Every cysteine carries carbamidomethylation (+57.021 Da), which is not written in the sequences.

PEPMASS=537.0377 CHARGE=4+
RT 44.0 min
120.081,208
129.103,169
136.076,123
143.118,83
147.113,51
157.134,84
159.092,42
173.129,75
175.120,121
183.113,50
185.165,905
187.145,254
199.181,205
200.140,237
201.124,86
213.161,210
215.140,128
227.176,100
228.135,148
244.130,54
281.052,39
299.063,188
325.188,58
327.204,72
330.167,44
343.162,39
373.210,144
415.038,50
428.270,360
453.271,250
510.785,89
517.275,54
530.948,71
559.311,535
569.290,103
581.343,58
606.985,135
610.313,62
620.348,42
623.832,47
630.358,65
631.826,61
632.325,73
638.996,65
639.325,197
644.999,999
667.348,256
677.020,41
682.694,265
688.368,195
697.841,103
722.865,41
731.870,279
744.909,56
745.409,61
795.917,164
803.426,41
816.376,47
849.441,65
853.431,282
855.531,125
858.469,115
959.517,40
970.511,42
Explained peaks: -
Peptide call: none found
Neutral mass: 2144.122 Da

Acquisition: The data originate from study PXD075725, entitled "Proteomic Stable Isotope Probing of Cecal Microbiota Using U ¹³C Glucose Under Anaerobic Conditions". Recorded for this sample: organism: mouse cecal microbiota; treatment: 100% U-13C glucose labelling; medium: deoxygenated M9 medium with 0.3 g/L sodium thioglycolate; setting: anaerobic incubation. The digestion used trypsin. Instrument = Orbitrap Fusion Lumos; fragmentation = HCD.